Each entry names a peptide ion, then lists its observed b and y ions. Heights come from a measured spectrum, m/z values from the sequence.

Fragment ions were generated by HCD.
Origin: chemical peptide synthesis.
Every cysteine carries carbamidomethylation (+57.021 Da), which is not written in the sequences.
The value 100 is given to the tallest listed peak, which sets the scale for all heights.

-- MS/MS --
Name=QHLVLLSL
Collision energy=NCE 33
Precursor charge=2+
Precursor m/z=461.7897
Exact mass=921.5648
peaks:
110.0706; 9 <immonium H>
132.1019; 67 <y1>
219.1339; 100 <y2>
266.1248; 26 <b2>
379.2088; 40 <b3>
478.2773; 35 <b4>
591.3613; 65 <b5>
704.4454; 21 <b6>
791.4774; 4 <b7>

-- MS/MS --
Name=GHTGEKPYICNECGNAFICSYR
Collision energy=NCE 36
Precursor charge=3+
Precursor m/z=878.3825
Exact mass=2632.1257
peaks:
175.1190; 22 <y1>
195.0876; 100 <b2>
296.1353; 22 <b3>
338.1823; 6 <y2>
425.2143; 16 <y3>
435.7089; 3 <b8++>
482.1994; 13 <b5>
585.2449; 33 <y4>
610.2944; 13 <b6>
698.3290; 30 <y5>
845.3975; 36 <y6>
870.4105; 10 <b8>
916.4346; 33 <y7>
983.4945; 4 <b9>
1030.4774; 17 <y8>
1087.4989; 36 <y9>
1247.5295; 35 <y10>
1376.5721; 11 <y11>
1490.6151; 6 <y12>

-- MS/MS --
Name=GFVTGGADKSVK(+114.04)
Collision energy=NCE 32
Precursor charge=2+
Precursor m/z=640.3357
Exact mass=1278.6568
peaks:
205.0972; 73 <b2>
261.1557; 49 <y1>
304.1656; 28 <b3>
360.2242; 10 <y2>
381.2112; 3 <y6++>
405.2133; 16 <b4>
409.7220; 3 <y7++>
417.2112; 1 <b9++>
438.2327; 2 <y8++>
447.2562; 10 <y3>
462.2347; 3 <b5>
488.7565; 10 <y9++>
538.2908; 3 <y10++>
575.3511; 17 <y4>
590.2933; 2 <b7>
611.8250; 1 <y11++>
690.3781; 14 <y5>
761.4152; 19 <y6>
818.4366; 36 <y7>
833.4152; 2 <b9>
875.4581; 87 <y8>
920.4472; 8 <b10>
976.5058; 100 <y9>
1019.5156; 8 <b11>
1075.5742; 11 <y10>

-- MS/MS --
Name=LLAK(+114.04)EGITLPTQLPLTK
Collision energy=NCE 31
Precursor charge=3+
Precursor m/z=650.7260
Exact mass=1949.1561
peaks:
147.1128; 3 <y1>
227.1754; 17 <b2>
248.1605; 4 <y2>
298.2125; 3 <b3>
449.2738; 62 <y8++>
458.2973; 35 <y4>
470.7767; 4 <b8++>
505.8159; 5 <y9++>
527.3188; 1 <b9++>
540.3504; 3 <b4>
571.3813; 9 <y5>
626.3690; 1 <b11++>
669.3930; 4 <b5>
699.4399; 12 <y6>
726.4145; 6 <b6>
800.4876; 16 <y7>
839.4985; 9 <b7>
862.5013; 3 <y15++>
897.5404; 100 <y8>
940.5462; 21 <b8>
1010.6245; 5 <y9>
1053.6302; 12 <b9>
1111.6721; 5 <y10>
1281.7777; 1 <y12>
1410.8203; 1 <y13>